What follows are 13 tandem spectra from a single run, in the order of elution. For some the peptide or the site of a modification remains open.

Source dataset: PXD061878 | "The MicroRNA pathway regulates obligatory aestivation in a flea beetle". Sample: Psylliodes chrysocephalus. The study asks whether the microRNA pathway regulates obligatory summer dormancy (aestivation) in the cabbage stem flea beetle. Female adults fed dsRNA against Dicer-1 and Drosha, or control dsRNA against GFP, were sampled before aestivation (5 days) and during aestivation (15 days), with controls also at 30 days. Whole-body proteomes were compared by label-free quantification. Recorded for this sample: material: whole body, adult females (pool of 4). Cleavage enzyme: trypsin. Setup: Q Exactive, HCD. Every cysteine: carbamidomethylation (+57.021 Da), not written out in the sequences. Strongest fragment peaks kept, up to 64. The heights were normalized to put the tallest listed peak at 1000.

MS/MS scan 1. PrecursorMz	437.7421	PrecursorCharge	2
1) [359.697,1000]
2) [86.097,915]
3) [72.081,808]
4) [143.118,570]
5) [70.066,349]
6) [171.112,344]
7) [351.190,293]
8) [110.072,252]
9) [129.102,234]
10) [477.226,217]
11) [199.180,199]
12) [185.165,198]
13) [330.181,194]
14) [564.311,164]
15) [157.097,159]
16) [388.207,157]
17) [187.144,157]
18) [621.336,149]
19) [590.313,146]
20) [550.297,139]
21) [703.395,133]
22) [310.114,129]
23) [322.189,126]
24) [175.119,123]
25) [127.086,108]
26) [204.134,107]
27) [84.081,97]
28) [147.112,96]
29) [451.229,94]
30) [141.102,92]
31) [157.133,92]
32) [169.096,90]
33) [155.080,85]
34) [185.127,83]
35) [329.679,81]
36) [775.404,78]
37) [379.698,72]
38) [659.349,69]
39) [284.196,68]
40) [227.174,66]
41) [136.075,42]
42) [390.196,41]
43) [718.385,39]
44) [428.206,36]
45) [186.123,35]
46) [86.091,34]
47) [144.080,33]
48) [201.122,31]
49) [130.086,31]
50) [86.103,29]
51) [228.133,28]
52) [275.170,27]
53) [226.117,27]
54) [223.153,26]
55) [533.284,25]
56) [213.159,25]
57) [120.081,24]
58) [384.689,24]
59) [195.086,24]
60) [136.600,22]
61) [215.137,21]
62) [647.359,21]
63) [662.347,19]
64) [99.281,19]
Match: VGPAFQGAK (98%)
Chemical formula: C40H63N11O11 | Calculated monoisotopic mass: 873.4709 Da | Precursor error: -1.4 ppm | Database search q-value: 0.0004
Peak assignments: immonium P = 70.066; immonium V = 72.081; immonium K-NH3 = 84.081; immonium F = 120.081; a2 = 129.102; y1-NH3 = 130.086; y1 = 147.112; b2 = 157.097; y2-NH3 = 201.122; internal GPA = 226.117; y3 = 275.170; y7^2+ = 359.697; y8-NH3^2+ = 379.698; y8^2+ = 388.207; y5 = 550.297; y6 = 621.336; y7 = 718.385; y8 = 775.404

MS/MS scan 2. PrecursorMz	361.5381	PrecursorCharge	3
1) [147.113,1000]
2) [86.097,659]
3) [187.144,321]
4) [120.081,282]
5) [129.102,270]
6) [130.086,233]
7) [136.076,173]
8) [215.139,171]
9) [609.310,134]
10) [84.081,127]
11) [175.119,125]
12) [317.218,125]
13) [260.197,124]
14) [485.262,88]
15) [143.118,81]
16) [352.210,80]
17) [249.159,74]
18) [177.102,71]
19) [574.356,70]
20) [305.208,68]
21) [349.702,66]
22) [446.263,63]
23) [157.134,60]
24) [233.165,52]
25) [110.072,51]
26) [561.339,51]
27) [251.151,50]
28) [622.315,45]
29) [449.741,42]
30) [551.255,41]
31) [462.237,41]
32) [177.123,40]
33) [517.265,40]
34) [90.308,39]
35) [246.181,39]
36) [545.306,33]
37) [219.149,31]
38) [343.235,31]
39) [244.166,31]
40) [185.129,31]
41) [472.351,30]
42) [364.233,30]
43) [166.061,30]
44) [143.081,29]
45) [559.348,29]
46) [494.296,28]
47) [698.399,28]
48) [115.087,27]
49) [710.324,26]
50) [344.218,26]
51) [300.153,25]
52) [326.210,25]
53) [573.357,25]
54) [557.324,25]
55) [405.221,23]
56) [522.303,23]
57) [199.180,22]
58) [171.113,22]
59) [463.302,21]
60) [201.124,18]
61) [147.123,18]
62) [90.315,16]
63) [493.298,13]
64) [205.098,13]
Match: LAAEHGPFIK (99%)
Chemical formula: C51H79N13O13 | Calculated monoisotopic mass: 1081.5920 Da | Precursor error: +0.4 ppm | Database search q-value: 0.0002
Peak assignments: immonium K-NH3 = 84.081; immonium L/I = 86.097; immonium H = 110.072; internal AA-CO = 115.087; immonium F = 120.081; y1-H2O = 129.102; y1-NH3 = 130.086; internal AA = 143.081; y1 = 147.113; a2 = 157.134; b2 = 185.129; y2 = 260.197; y6^2+ = 349.702; y7-H2O^2+ = 405.221; y8^2+ = 449.741; y9^2+ = 485.262; y5 = 561.339; y6 = 698.399

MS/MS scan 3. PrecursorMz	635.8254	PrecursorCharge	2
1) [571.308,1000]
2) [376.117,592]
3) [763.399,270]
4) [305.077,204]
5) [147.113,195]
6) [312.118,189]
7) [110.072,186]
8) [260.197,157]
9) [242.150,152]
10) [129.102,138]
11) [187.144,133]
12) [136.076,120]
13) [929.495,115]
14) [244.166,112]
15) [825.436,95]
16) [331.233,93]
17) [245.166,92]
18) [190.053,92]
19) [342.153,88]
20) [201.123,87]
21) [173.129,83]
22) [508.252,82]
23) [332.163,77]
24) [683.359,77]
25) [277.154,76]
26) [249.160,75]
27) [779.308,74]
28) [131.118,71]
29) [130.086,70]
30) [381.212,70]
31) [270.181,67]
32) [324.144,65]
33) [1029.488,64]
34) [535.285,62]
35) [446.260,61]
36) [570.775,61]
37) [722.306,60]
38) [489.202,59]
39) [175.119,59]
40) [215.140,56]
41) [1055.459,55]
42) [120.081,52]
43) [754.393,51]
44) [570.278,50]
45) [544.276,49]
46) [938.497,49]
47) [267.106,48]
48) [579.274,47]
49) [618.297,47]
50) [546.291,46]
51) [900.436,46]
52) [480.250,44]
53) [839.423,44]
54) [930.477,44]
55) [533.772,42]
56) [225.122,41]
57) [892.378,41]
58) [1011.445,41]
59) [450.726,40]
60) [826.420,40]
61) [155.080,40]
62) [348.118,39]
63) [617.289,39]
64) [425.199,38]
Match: LQEHPGIDSFK (99%)
Chemical formula: C57H87N15O18 | Calculated monoisotopic mass: 1269.6354 Da | Precursor error: +0.7 ppm | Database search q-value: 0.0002
Peak assignments: immonium H = 110.072; immonium F = 120.081; y1-H2O = 129.102; y1-NH3 = 130.086; y1 = 147.113; b2-NH3 = 225.122; b2 = 242.150; y2-NH3 = 277.154; y3 = 381.212; y8^2+ = 450.726; b4 = 508.252; y10-H2O^2+ = 570.278; y10-NH3^2+ = 570.775; y10^2+ = 579.274; internal PGIDSF = 617.289; y7 = 763.399; y9 = 1029.488

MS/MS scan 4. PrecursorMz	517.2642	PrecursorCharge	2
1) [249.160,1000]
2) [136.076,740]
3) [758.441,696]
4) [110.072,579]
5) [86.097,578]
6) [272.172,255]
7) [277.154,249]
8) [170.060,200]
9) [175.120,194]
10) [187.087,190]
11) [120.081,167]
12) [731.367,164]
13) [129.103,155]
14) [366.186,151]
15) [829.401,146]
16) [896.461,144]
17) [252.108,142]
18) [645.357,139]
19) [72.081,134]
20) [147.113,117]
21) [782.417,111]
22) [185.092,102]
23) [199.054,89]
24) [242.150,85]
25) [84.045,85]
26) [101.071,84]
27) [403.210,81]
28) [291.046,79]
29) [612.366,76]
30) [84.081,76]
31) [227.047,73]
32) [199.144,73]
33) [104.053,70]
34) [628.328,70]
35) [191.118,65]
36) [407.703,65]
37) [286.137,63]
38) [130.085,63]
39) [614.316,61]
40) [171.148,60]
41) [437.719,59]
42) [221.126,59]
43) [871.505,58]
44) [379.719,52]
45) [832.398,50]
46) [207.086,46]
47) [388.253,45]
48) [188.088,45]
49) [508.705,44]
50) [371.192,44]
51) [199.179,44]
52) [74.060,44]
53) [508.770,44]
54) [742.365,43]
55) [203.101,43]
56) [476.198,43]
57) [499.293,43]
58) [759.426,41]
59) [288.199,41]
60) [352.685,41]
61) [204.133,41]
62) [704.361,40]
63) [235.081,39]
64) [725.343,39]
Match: HNFELAFR (90%)
Chemical formula: C48H68N14O12 | Calculated monoisotopic mass: 1032.5141 Da | Precursor error: -0.3 ppm | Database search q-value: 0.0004
Peak assignments: immonium E-H2O = 84.045; immonium L/I = 86.097; immonium H = 110.072; immonium F = 120.081; y1 = 175.120; b2-NH3 = 235.081; b2 = 252.108; y6 = 782.417; y7 = 896.461

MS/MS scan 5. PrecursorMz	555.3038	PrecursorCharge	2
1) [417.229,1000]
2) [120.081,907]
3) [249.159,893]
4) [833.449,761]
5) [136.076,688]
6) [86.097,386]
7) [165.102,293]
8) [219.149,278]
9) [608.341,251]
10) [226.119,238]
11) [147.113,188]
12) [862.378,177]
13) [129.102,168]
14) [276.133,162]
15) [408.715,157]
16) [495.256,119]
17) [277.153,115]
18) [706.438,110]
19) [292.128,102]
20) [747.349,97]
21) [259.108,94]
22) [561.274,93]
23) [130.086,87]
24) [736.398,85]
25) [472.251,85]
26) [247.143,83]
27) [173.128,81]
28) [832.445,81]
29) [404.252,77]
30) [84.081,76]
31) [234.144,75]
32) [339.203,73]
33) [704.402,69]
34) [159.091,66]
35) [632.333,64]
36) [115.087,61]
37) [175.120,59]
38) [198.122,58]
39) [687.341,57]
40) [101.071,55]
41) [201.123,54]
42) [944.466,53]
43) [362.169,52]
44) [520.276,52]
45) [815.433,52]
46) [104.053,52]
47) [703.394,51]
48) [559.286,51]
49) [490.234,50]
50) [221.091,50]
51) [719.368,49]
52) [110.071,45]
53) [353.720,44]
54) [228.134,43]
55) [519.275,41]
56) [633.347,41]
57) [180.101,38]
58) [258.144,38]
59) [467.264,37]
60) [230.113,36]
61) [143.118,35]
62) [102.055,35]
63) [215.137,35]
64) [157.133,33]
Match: YLPQLGYQK (99%)
Chemical formula: C53H80N12O14 | Calculated monoisotopic mass: 1108.5917 Da | Precursor error: +1.2 ppm | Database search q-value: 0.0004
Peak assignments: immonium K-NH3 = 84.081; immonium L/I = 86.097; immonium Q = 101.071; y1-H2O = 129.102; y1-NH3 = 130.086; immonium Y = 136.076; y1 = 147.113; internal PQ-CO = 198.122; internal GY = 221.091; internal PQ = 226.119; a2 = 249.159; y2-NH3 = 258.144; b2 = 277.153; internal YQ = 292.128; internal LPQ = 339.203; y7-NH3^2+ = 408.715; y7^2+ = 417.229; y4 = 495.256; internal PQLGY = 559.286; y5 = 608.341; internal PQLGYQ = 687.341; y6-NH3 = 719.368; y6 = 736.398; y7 = 833.449
Apparently also in the isolation window: VFDWANNSR [z=2] - y1 = 175.120; b2 = 247.143; b3 = 362.169; y4 = 490.234; y5 = 561.274; y6 = 747.349; y7 = 862.378

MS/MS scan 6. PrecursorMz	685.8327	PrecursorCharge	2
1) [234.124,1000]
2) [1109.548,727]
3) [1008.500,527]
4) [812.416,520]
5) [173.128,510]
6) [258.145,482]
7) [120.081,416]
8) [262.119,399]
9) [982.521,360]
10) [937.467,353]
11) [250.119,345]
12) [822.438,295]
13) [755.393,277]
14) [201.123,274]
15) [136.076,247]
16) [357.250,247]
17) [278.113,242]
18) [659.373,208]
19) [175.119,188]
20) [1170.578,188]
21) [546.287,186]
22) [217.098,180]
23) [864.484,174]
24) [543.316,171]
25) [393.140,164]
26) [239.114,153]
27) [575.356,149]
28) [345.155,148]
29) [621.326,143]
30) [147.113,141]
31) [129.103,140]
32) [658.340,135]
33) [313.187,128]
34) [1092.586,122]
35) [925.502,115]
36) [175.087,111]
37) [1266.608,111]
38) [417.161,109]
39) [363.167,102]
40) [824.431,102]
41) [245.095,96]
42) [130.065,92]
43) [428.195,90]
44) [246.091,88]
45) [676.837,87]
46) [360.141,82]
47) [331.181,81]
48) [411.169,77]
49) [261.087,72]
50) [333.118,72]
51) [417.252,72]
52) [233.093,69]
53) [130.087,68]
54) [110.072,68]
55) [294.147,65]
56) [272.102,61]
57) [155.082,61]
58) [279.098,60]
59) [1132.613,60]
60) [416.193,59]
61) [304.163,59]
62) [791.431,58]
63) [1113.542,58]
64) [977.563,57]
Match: NFTADYIELER (99%)
Chemical formula: C61H91N15O21 | Calculated monoisotopic mass: 1369.6514 Da | Precursor error: -0.4 ppm | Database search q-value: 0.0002
Peak assignments: immonium F = 120.081; immonium Y = 136.076; y1 = 175.119; a2 = 234.124; b2-NH3 = 245.095; b2 = 262.119; internal DY = 279.098; y2 = 304.163; b3-H2O = 345.155; b3 = 363.167; b4-H2O = 416.193; y4 = 546.287; y5 = 659.373; y6 = 822.438; y7 = 937.467; y8 = 1008.500; y9 = 1109.548

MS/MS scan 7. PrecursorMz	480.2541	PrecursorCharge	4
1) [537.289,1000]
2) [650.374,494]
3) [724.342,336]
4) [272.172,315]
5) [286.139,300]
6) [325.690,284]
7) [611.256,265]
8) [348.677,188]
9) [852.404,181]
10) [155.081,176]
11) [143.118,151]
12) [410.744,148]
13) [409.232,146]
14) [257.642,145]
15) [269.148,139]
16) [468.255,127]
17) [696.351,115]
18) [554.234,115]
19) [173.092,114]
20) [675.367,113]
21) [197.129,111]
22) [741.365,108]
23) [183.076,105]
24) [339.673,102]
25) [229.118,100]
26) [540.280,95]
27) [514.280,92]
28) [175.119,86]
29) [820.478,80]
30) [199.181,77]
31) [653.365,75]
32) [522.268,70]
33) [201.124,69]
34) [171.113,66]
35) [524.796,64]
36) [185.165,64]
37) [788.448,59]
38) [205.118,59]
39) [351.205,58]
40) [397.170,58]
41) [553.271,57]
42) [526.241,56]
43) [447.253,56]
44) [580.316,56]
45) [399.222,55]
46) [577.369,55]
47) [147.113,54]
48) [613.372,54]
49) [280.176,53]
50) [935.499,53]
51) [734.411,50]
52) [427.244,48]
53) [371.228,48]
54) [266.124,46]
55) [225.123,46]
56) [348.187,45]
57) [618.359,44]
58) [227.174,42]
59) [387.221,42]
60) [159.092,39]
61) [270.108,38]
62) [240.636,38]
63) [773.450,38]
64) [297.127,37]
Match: EASFHGIQLDGLLGAHPR (99%)
Chemical formula: C85H132N26O25 | Calculated monoisotopic mass: 1916.9857 Da | Precursor error: +0.8 ppm | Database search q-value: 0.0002
Peak assignments: internal GI-CO = 143.118; internal GI = 171.113; a2 = 173.092; y1 = 175.119; b2-H2O = 183.076; internal LL-CO = 199.181; internal LD-CO = 201.124; y3^2+ = 205.118; internal LL = 227.174; internal LD = 229.118; y4^2+ = 240.636; internal GAH = 266.124; y5^2+ = 269.148; b3-H2O = 270.108; y2 = 272.172; internal LDG = 286.139; y6^2+ = 325.690; internal LDGL = 399.222; y3 = 409.232; y8^2+ = 410.744; y9^2+ = 468.255; y10^2+ = 524.796; y5 = 537.289; b5-H2O = 554.234; y11-NH3^2+ = 580.316; b6-H2O = 611.256; y6 = 650.374; b7-H2O = 724.342; y8 = 820.478; b8-H2O = 852.404; y9 = 935.499

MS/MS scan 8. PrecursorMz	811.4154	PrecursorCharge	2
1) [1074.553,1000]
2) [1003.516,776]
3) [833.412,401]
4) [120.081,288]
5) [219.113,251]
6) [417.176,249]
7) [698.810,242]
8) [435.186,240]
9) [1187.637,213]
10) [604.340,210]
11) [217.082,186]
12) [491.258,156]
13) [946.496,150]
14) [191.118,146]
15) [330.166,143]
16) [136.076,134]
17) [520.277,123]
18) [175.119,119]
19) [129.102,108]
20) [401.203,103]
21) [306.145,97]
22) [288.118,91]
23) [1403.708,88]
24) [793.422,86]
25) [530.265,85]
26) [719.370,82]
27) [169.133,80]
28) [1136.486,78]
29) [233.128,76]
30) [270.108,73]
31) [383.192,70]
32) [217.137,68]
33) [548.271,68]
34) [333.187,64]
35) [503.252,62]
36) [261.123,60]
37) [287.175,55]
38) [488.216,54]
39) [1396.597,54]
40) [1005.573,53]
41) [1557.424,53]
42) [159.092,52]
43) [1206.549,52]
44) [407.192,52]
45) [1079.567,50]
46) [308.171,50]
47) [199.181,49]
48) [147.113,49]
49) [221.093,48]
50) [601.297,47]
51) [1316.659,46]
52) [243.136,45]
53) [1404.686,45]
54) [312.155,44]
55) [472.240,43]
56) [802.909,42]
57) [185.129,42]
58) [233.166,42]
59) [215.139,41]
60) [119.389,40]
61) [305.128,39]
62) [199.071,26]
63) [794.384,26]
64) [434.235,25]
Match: FASEIAGINDLGTTGR (99%)
Chemical formula: C69H112N20O25 | Calculated monoisotopic mass: 1620.8107 Da | Precursor error: +3.4 ppm | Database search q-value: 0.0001
Peak assignments: immonium F = 120.081; y1 = 175.119; internal IA = 185.129; a2 = 191.118; internal SE-H2O = 199.071; internal EI-CO = 215.139; internal SE = 217.082; b2 = 219.113; internal EI = 243.136; internal ASE-H2O = 270.108; internal ASE = 288.118; b3 = 306.145; internal SEI-H2O = 312.155; internal SEI = 330.166; y3 = 333.187; internal ASEI = 401.203; a4 = 407.192; b4-H2O = 417.176; y4 = 434.235; b4 = 435.186; y5 = 491.258; a5 = 520.277; b5-H2O = 530.265; b5 = 548.271; b6-H2O = 601.297; y6 = 604.340; y7 = 719.370; y8 = 833.412; y9 = 946.496; y10 = 1003.516; y11 = 1074.553; y12 = 1187.637; y14 = 1403.708

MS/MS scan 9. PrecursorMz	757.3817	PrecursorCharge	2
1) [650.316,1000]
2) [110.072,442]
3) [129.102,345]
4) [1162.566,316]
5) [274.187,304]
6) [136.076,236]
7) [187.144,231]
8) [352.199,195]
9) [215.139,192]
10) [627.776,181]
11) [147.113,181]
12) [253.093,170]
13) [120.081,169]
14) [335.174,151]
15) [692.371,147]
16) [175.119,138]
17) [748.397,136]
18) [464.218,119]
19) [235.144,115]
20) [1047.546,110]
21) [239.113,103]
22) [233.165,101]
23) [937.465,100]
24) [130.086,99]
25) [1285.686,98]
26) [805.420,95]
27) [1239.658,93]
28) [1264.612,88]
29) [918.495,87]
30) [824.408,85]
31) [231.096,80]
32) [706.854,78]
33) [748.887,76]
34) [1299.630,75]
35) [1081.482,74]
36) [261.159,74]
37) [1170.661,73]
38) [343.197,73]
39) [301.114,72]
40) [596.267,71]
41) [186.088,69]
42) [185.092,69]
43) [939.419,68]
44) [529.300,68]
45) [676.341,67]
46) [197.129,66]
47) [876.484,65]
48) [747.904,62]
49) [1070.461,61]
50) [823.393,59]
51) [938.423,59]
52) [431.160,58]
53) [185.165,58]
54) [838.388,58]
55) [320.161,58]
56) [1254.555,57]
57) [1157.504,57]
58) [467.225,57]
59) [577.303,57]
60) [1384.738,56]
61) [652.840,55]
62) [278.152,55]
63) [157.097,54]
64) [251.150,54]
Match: TLHDELEVIEGMK (99%)
Chemical formula: C65H108N16O23S | Calculated monoisotopic mass: 1512.7494 Da | Precursor error: -0.4 ppm | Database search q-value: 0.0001
Peak assignments: immonium H = 110.072; y1-H2O = 129.102; y1-NH3 = 130.086; y1 = 147.113; a2 = 187.144; b2-H2O = 197.129; b2 = 215.139; internal LH = 251.150; internal HD = 253.093; y2 = 278.152; y3 = 335.174; b3 = 352.199; y4 = 464.218; b4 = 467.225; y5 = 577.303; b5 = 596.267; y11^2+ = 650.316; y12^2+ = 706.854; y7 = 805.420; b7 = 838.388; y8 = 918.495; b8 = 937.465; y9 = 1047.546; y10 = 1162.566; y11 = 1299.630

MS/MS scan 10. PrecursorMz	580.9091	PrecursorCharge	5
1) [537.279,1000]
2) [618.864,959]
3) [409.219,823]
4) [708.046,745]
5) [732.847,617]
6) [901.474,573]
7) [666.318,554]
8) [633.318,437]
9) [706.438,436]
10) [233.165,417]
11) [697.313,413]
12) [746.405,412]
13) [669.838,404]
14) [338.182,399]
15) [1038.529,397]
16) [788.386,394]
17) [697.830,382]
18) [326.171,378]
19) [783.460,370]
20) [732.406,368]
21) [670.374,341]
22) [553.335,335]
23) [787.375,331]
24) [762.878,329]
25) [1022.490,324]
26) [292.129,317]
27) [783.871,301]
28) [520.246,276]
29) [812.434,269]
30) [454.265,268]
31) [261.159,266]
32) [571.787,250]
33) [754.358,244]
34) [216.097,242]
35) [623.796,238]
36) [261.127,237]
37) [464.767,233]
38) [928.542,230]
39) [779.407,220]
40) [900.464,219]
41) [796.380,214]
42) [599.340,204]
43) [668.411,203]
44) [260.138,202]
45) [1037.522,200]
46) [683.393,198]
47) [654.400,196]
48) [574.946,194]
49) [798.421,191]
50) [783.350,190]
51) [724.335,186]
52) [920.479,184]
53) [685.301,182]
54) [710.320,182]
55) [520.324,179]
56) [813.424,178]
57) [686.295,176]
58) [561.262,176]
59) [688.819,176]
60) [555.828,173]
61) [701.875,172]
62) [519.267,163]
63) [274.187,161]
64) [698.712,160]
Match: ALKEDLIKPLDVTAFSHNELEQAYR (90%)
Chemical formula: C130H206N34O41 | Calculated monoisotopic mass: 2899.5080 Da | Precursor error: +0.4 ppm | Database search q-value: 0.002
Peak assignments: internal PLD = 326.171; y2 = 338.182; y3 = 409.219; internal KPLD = 454.265; y4-H2O = 519.267; y4-NH3 = 520.246; y4 = 537.279; b11^2+ = 618.864; y10^2+ = 623.796; y5 = 666.318; b6 = 670.374; y11-NH3^2+ = 688.819; b19^3+ = 708.046; y12-NH3^2+ = 724.335; y12^2+ = 732.847; y6 = 779.407; b7 = 783.460; y8 = 1022.490

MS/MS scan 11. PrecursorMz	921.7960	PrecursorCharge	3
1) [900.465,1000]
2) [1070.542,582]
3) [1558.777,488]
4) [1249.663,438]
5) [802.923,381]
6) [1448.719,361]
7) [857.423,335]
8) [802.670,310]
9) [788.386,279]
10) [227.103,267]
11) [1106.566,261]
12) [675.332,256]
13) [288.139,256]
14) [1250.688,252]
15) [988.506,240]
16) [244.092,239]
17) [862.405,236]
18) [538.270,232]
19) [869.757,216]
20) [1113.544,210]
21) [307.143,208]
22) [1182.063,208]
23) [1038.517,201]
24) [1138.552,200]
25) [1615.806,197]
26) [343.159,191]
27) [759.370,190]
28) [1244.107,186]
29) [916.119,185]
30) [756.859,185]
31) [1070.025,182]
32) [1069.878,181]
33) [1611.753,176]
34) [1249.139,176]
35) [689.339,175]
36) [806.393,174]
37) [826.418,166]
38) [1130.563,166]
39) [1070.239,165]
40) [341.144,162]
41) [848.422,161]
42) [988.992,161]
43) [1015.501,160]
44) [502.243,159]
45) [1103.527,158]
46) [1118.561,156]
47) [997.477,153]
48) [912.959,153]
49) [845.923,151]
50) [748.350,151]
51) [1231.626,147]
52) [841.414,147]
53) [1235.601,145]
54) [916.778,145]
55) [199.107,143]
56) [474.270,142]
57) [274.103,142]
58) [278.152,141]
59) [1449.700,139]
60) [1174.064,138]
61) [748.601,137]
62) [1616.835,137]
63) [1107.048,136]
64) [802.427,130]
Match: GVMLSHYNLVANLVQGEREDLM[Oxidation]MK (80%) or GVMLSHYNLVANLVQGEREDLMM[Oxidation]K (10%)
These differ only in where the modification sits.
Peak assignments under the best match: y2 = 278.152; b3 = 288.139; y4-CH4SO = 474.270; y4 = 538.270; b7 = 788.386; y22^3+ = 869.757; p-NH3^3+ = 916.119; y17^2+ = 988.506; b9-H2O = 997.477; b9 = 1015.501; y18^2+ = 1070.025; b20^2+ = 1113.544; y19^2+ = 1138.552; y20^2+ = 1182.063

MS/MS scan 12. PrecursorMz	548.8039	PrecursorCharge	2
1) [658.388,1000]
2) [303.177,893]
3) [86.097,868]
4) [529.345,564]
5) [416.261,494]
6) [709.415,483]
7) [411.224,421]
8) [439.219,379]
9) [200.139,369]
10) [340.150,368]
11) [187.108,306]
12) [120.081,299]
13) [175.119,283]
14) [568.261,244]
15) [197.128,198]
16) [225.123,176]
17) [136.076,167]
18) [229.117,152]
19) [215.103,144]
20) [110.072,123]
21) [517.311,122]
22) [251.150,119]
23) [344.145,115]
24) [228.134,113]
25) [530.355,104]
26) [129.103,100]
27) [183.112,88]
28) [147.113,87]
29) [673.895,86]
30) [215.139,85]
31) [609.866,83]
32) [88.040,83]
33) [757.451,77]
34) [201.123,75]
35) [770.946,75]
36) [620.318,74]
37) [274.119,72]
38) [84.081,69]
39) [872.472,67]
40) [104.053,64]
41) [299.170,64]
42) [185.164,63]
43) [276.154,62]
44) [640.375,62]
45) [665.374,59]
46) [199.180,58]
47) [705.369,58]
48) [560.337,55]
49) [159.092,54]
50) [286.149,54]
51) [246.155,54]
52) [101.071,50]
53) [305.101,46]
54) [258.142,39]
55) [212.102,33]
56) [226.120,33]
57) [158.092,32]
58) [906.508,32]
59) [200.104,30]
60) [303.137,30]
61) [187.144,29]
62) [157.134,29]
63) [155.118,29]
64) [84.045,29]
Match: [Gln->pyro-Glu]-QIDVELIGAR (99%)
Chemical formula: C48H81N13O16 | Calculated monoisotopic mass: 1095.5924 Da | Precursor error: +0.8 ppm | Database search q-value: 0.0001
Peak assignments: a1 = 84.045; immonium L/I = 86.097; immonium D = 88.040; immonium Q = 101.071; y1-NH3 = 158.092; y1 = 175.119; internal DV-CO = 187.108; a2 = 197.128; internal ID-CO = 201.123; internal DV = 215.103; b2 = 225.123; internal ID = 229.117; y2 = 246.155; y3-NH3 = 286.149; y3 = 303.177; b3 = 340.150; internal DVE = 344.145; a4 = 411.224; y4 = 416.261; b4 = 439.219; y5 = 529.345; b5 = 568.261; y6-H2O = 640.375; y6 = 658.388; y7 = 757.451

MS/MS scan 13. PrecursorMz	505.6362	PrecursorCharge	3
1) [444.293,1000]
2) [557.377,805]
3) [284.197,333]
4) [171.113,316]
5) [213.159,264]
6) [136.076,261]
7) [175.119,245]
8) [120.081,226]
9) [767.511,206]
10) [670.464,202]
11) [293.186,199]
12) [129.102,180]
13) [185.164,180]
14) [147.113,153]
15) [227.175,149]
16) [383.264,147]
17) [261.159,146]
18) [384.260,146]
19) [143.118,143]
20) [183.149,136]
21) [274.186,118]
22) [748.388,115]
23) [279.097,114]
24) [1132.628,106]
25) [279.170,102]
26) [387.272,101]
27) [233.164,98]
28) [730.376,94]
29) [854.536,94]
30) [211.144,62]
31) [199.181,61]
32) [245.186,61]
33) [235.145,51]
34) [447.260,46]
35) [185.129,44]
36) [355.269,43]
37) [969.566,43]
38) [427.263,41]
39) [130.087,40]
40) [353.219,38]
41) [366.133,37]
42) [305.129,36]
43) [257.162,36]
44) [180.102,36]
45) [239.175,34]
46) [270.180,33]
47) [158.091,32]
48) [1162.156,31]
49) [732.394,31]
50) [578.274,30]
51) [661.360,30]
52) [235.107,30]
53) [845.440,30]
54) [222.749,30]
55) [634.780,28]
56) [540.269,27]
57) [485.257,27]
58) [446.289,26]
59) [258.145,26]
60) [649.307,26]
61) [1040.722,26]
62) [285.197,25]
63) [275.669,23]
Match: VALVYDSPLLGIVR (99%)
Chemical formula: C71H119N17O19 | Calculated monoisotopic mass: 1513.8868 Da | Precursor error: -0.0 ppm | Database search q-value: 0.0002
Peak assignments: immonium Y = 136.076; a2 = 143.118; y1-NH3 = 158.091; b2 = 171.113; y1 = 175.119; internal PL-CO = 183.149; internal AL = 185.129; internal LV-CO = 185.164; internal LL-CO = 199.181; internal PL = 211.144; internal LV = 213.159; internal LL = 227.175; y2-NH3 = 257.162; internal GIV = 270.180; y2 = 274.186; internal YD = 279.097; b3 = 284.197; a4 = 355.269; b4 = 383.264; y7^2+ = 384.260; y3 = 387.272; y4-NH3 = 427.263; y4 = 444.293; internal ALVY = 447.260; y5 = 557.377; b6 = 661.360; y6 = 670.464; b7-H2O = 730.376; b7 = 748.388; y7 = 767.511; b8 = 845.440; y9 = 969.566; y10 = 1132.628